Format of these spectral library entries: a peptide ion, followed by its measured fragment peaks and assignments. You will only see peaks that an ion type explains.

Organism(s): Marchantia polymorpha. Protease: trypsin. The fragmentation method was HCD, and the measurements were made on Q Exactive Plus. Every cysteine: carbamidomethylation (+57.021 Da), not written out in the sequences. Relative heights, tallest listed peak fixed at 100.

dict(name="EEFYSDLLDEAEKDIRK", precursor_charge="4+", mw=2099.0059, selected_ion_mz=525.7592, ions={
    102.055: (12, "a1"),
    120.081: (100, "Imm-F"),
    129.102: (16, "y1-H2O"),
    136.075: (98, "Imm-Y"),
    201.123: (18, "internal DL-CO"),
    203.066: (8, "internal SD"),
    229.117: (14, "internal DL"),
    241.082: (15, "b2-H2O"),
    245.075: (15, "internal DE"),
    259.091: (18, "b2"),
    283.142: (28, "internal FY-CO"),
    311.138: (9, "internal FY"),
    316.150: (9, "internal SDL"),
    388.149: (20, "b3-H2O"),
    406.160: (14, "b3"),
    416.296: (56, "y3"),
    430.251: (17, "y7++"),
    485.766: (9, "y8-H2O++"),
    494.773: (28, "y8++"),
    531.323: (20, "y4"),
    543.777: (10, "y9-NH3++"),
    551.213: (9, "b4-H2O"),
    552.287: (95, "y9++"),
    608.829: (88, "y10++"),
    659.418: (13, "y5"),
    665.370: (33, "y11++"),
    722.882: (22, "y12++"),
    766.402: (36, "y13++"),
    771.276: (9, "b6"),
    788.455: (9, "y6"),
    859.500: (16, "y7"),
    1103.561: (13, "y9")
})
Probability: 99%

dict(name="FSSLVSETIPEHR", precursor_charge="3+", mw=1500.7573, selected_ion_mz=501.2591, ions={
    102.055: (11, "Imm-E"),
    110.071: (9, "Imm-H"),
    120.081: (100, "Imm-F"),
    173.128: (28, "internal SL-CO"),
    175.119: (23, "y1"),
    183.112: (7, "internal SL-H2O"),
    201.123: (34, "internal SL"),
    207.112: (25, "a2"),
    235.108: (12, "b2"),
    269.639: (26, "y4++"),
    288.155: (9, "internal SSL"),
    304.128: (8, "b3-H2O"),
    312.179: (20, "y2"),
    534.282: (7, "b5"),
    538.272: (98, "y4"),
    651.357: (8, "y5"),
    752.401: (11, "y6"),
    881.443: (7, "y7"),
    968.480: (24, "y8"),
    1067.536: (7, "y9")
})
Probability: 99%

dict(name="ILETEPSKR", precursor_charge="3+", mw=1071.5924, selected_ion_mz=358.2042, ions={
    102.055: (25, "Imm-E"),
    175.119: (25, "y1"),
    185.091: (9, "internal PS"),
    199.180: (38, "a2"),
    203.102: (15, "internal ET-CO"),
    213.087: (13, "internal ET-H2O"),
    215.138: (38, "internal LE-CO"),
    227.175: (9, "b2"),
    231.097: (16, "internal ET"),
    243.133: (26, "internal LE"),
    244.153: (32, "y4++"),
    299.668: (17, "y5-H2O++"),
    344.180: (6, "internal LET"),
    390.244: (11, "y3"),
    414.713: (45, "y7-H2O++"),
    423.718: (15, "y7++"),
    470.270: (6, "y4-NH3"),
    471.254: (5, "y8-H2O++"),
    480.261: (15, "y8++"),
    487.298: (100, "y4"),
    598.328: (5, "y5-H2O"),
    616.341: (17, "y5"),
    717.387: (51, "y6"),
    846.429: (10, "y7")
})
Probability: 99%

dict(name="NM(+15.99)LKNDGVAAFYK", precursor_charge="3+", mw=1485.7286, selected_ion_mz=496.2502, ions={
    104.053: (10, "Imm-M"),
    115.087: (12, "internal AA-CO"),
    120.081: (63, "Imm-F"),
    129.102: (100, "y1-H2O"),
    130.086: (27, "y1-NH3"),
    136.075: (56, "Imm-Y"),
    143.081: (8, "internal AA"),
    143.117: (12, "internal VA-CO"),
    147.112: (44, "y1"),
    171.113: (9, "internal VA"),
    262.084: (25, "b2"),
    290.148: (20, "internal AAF"),
    310.176: (42, "y2"),
    457.244: (33, "y3"),
    528.280: (40, "y4"),
    599.317: (88, "y5"),
    789.358: (21, "b7")
})
Probability: 99%

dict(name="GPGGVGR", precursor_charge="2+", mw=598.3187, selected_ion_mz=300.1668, ions={
    112.087: (2, "Imm-R-NH3"),
    127.087: (58, "a2"),
    155.081: (21, "b2"),
    158.092: (4, "y1-NH3"),
    175.119: (7, "y1"),
    212.103: (3, "b3"),
    214.118: (1, "internal GGV"),
    215.114: (5, "y2-NH3"),
    232.140: (6, "y2"),
    269.125: (1, "b4"),
    271.140: (1, "internal GGVG"),
    271.656: (35, "y6++"),
    291.161: (6, "p-H2O++"),
    291.655: (3, "p-NH3++"),
    331.208: (4, "y3"),
    388.231: (13, "y4"),
    428.226: (3, "y5-NH3"),
    445.252: (100, "y5")
})
Probability: 99%